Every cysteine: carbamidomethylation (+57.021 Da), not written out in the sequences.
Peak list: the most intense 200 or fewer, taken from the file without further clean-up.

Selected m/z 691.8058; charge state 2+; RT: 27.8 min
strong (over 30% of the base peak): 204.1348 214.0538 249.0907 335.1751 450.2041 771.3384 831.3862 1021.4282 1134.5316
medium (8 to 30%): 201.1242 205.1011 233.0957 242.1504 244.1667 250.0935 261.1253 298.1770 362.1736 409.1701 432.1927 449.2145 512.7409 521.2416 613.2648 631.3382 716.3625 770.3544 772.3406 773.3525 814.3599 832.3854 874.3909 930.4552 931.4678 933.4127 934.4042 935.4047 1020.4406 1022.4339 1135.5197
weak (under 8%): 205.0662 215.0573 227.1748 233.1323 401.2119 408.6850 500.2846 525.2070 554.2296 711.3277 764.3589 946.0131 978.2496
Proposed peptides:
* TM(ox)LSYGTYN(deam)MGK: very strong, 99%
Modified residues: oxidation on M2 and deamidation on N9
Molecular formula: C59H91N13O21S2
Theoretical neutral mass: 1381.5894 Da
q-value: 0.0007
Protein match: Basic juvenile hormone-suppressible protein 1 (LOC113509921, A0A6J1WF64)
Protein positions: 403-414
Measured neutral mass: 1381.597 Da
Order not fixed by the main ion series: T1-M2, G6-T7, G11-K12
Annotation:
201.1242	int LS
204.1348	y(2)
233.1323	int M(ox)L-CO
249.0907	b(2)
250.0935	b(2) M+1
261.1253	int M(ox)L
298.1770	b(3)-CH4SO
335.1751	y(3)
362.1736	b(3)
409.1701	int SYGT
432.1927	y(4)-H2O
449.2145	b(4)
450.2041	y(4)
613.2648	y(5)
770.3544	b(7)
771.3384	y(7)
772.3406	y(7) M+1
933.4127	b(8)
934.4042	y(8)
935.4047	y(8) M+1
1021.4282	y(9)
1022.4339	y(9) M+1
1134.5316	y(10)

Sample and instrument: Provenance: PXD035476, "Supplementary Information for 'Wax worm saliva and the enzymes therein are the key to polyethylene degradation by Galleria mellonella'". Species of origin: Galleria mellonella. Recorded for this sample: material: saliva; time: larva; medium: beeswax. The digest was prepared with trypsin. Instrument of acquisition: Q Exactive HF.